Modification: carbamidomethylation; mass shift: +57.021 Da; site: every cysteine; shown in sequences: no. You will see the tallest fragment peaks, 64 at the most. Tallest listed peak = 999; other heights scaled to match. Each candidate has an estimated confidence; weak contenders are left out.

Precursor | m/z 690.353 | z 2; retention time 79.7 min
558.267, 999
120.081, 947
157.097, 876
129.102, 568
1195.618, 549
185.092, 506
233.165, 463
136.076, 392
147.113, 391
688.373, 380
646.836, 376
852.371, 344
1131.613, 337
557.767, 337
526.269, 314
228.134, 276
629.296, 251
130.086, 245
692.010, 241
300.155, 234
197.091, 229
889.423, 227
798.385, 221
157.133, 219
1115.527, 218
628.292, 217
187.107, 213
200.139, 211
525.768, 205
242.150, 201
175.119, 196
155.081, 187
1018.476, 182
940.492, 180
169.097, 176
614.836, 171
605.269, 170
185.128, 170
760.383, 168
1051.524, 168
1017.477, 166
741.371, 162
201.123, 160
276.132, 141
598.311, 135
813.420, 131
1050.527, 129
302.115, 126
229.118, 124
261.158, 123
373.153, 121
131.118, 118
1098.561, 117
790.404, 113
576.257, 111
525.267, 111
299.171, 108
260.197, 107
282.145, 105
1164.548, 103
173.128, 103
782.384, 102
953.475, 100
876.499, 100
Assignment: SPPSAGYLVM(ox)VSR [good, 90%]
Modified residues: oxidation on M10
Formula: C60H98N16O19S
Matched intensity: 25%
Bond coverage: 5 of 12
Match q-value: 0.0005
From protein: Chondroitin sulfate proteoglycan 4 (CSPG4, Q6UVK1)
Location: 1280-1292
Order not fixed by the main ion series: S4-A5, G6-S12
Fragment ions:
558.267, 999 (unknown)
120.081, 947 (unknown)
157.097, 876 (a2)
129.102, 568 (unknown)
1195.618, 549 (y11)
185.092, 506 (b2)
233.165, 463 (unknown)
136.076, 392 (Imm-Y)
147.113, 391 (unknown)
688.373, 380 (unknown)
646.836, 376 (y12 2+)
852.371, 344 (unknown)
1131.613, 337 (y11-CH4SO)
557.767, 337 (unknown)
526.269, 314 (unknown)
228.134, 276 (unknown)
629.296, 251 (unknown)
130.086, 245 (unknown)
692.010, 241 (unknown)
300.155, 234 (unknown)
197.091, 229 (unknown)
889.423, 227 (unknown)
798.385, 221 (unknown)
157.133, 219 (unknown)
1115.527, 218 (unknown)
628.292, 217 (unknown)
187.107, 213 (unknown)
200.139, 211 (unknown)
525.768, 205 (unknown)
242.150, 201 (unknown)
175.119, 196 (y1)
155.081, 187 (unknown)
1018.476, 182 (unknown)
940.492, 180 (y8)
169.097, 176 (unknown)
614.836, 171 (y12-CH4SO 2+)
605.269, 170 (unknown)
185.128, 170 (unknown)
760.383, 168 (unknown)
1051.524, 168 (unknown)
1017.477, 166 (unknown)
741.371, 162 (unknown)
201.123, 160 (unknown)
276.132, 141 (unknown)
598.311, 135 (y11 2+)
813.420, 131 (unknown)
1050.527, 129 (unknown)
302.115, 126 (unknown)
229.118, 124 (unknown)
261.158, 123 (unknown)
373.153, 121 (unknown)
131.118, 118 (unknown)
1098.561, 117 (y10)
790.404, 113 (unknown)
576.257, 111 (unknown)
525.267, 111 (unknown)
299.171, 108 (unknown)
260.197, 107 (unknown)
282.145, 105 (b3)
1164.548, 103 (unknown)
173.128, 103 (unknown)
782.384, 102 (unknown)
953.475, 100 (unknown)
876.499, 100 (y8-CH4SO)

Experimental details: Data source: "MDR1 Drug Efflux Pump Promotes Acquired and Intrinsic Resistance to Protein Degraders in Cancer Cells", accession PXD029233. The sample is from Homo sapiens. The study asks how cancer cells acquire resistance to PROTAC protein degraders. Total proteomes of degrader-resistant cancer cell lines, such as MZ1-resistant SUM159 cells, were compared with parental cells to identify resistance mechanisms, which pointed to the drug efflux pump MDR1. Sample details: strain: SUM159; material: cancer cells; resistance: MZ1-resistant; extract: total proteome. The digestion used trypsin. The method of fragmentation was HCD.